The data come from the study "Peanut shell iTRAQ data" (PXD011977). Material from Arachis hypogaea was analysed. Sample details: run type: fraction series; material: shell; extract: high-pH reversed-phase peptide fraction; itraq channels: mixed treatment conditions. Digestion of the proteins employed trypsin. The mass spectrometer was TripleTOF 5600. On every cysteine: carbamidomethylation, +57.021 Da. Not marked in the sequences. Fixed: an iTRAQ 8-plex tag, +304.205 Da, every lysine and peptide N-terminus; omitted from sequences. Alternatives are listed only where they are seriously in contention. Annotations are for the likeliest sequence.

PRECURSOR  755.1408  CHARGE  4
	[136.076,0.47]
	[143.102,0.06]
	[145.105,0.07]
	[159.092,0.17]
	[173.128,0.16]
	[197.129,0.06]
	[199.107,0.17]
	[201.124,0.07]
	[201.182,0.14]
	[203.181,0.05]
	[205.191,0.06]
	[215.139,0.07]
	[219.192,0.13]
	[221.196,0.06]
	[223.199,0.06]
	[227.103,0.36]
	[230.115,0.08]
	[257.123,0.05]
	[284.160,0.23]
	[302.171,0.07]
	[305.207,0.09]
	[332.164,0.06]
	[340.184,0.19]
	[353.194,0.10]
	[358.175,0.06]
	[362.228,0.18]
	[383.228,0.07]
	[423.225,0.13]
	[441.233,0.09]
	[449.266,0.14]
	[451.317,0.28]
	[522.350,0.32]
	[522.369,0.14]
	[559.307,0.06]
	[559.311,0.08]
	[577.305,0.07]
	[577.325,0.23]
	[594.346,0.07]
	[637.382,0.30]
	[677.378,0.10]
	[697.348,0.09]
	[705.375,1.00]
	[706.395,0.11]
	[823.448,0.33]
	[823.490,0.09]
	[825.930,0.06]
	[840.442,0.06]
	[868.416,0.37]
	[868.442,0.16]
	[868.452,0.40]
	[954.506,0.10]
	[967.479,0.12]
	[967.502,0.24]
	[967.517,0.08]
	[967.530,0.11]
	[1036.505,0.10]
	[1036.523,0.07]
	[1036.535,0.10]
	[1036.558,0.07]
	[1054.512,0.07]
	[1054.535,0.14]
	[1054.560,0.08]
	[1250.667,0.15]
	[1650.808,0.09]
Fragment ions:
mz,ion
451.317,y1 +K
522.350,y2 +A
637.382,y3 +D
823.448,y4 +W
954.506,y5 +M
825.930,y11^2
362.228,b1 +G
449.266,b2 +S
577.325,b3 +Q
705.375,b4 +Q
868.442,b5 +Y
967.517,b6 +V
1054.535,b7 +S
559.311,b3-18
1036.535,b7-18
1250.667,b9-18
173.128,internal-SL-28
197.129,internal-VP
199.107,internal-PE-28
201.124,internal-SL
215.139,internal-LT
227.103,internal-PE
230.115,internal-TQ
257.123,internal-QQ
284.160,internal-SLT-18
302.171,internal-SLT
340.184,internal-PEL
441.233,internal-PELT
697.348,internal-PELTQQ
136.076,imm. Y
159.092,imm. W
Best hit: GSQQYVSLTVPELTQQMWDAK
Posterior probability: 0.99
Runners-up: none found
Mods: only the fixed ones
Elemental formula: C120[13C]14H213N33[15N]2O41S
Calculated monoisotopic mass: 3016.5789 Da
Mass error: -14.8 ppm
Bonds covered: 13 of 20
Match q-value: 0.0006
Stretches of unproven order: L8-V10, P11-Q16